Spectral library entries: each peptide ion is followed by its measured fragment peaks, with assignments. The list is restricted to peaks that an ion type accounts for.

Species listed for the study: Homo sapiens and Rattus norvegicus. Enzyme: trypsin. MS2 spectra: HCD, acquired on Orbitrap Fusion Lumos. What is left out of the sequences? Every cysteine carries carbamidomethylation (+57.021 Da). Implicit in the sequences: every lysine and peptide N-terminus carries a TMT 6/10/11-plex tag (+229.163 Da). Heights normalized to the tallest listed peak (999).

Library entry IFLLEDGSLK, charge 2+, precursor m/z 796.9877
120.081 51 F immonium
230.172 999 tag ion
315.261 280 a1
343.256 352 b1
376.278 235 y1
462.331 56 a2
489.363 75 y2
490.326 391 b2
575.417 60 a3
576.395 36 y3
603.411 218 b3
633.417 208 y4
716.495 92 b4
748.445 91 y5
845.536 63 b5
859.476 32 y6-18
877.486 73 y6
960.568 89 b6
990.570 69 y7
1017.587 32 b7
1103.656 52 y8
1104.623 40 b8
1250.729 50 y9
How sure: almost certain

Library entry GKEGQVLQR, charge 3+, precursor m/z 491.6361
101.072 61 Q immonium
102.056 120 E immonium
112.088 90 R-17 immonium
158.093 116 y1-17
175.120 654 y1
230.172 999 tag ion
286.153 87 y2-17
287.193 98 b1
387.253 81 b3(2+)
415.763 113 b4(2+)
416.264 127 y3
479.793 783 b5(2+)
515.331 375 y4
529.328 396 b6(2+)
585.870 97 b7(2+)
700.415 166 y6
829.457 71 y7
How sure: almost certain

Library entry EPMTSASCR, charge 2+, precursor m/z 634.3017
112.088 66 R-17 immonium
133.044 113 C(cam) immonium
158.093 102 y1-17
175.120 296 y1
201.107 75 int. PM-28
229.102 106 int. PM
230.172 971 tag ion
248.072 72 int. SC
312.140 49 int. PMT-18
318.125 168 y2-17
330.151 102 int. PMT
331.220 665 a1
335.152 67 y2
359.215 686 b1
405.158 94 y3-17
422.184 50 y3
456.269 93 b2
488.219 41 int. PMTSA
493.221 42 y4
580.255 89 y5
587.310 124 b3
625.301 48 parent-18(2+)
681.303 124 y6
688.357 88 b4
757.379 69 b5-18
775.390 141 b5
812.343 68 y7
846.427 97 b6
891.386 76 y8-18
892.372 122 y8-17
909.397 999 y8
933.461 67 b7
How sure: almost certain